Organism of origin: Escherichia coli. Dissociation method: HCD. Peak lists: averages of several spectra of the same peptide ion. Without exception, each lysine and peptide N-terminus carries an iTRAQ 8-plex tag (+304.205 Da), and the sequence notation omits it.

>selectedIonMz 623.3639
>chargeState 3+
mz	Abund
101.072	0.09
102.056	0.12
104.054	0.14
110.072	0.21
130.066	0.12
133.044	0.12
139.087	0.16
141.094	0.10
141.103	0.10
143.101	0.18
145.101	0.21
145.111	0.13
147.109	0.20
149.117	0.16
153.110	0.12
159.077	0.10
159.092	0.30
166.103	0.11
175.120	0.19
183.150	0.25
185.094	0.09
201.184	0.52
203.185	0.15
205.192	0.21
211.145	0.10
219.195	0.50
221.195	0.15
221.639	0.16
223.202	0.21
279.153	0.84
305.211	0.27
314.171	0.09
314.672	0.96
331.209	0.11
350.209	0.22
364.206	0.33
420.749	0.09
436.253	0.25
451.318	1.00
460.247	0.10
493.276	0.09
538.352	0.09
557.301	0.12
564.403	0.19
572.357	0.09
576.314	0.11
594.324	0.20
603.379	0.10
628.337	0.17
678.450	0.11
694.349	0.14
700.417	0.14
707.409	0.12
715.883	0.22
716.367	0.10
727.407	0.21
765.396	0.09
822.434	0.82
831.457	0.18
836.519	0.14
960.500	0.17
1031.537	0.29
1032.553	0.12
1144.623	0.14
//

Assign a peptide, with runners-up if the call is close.
#1 MGTLDPLGTNIK 99%

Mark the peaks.
104.054: immonium M; 305.211: intact tag; 331.209: y3-NH3++; 436.253: b1; 451.318: y1; 493.276: b2; 564.403: y2; 576.314: b3-H2O; 594.324: b3; 678.450: y3; 707.409: b4; 822.434: b5; 836.519: y5

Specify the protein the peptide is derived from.
High-affinity zinc uptake system protein ZnuA (znuA, P39172), residues 275 to 286.

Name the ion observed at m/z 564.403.
m/z 564.403 corresponds to y2, i.e. the last 2 residues (IK), charge 1+.

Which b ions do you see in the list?
b1, b2, b3, b4 and b5.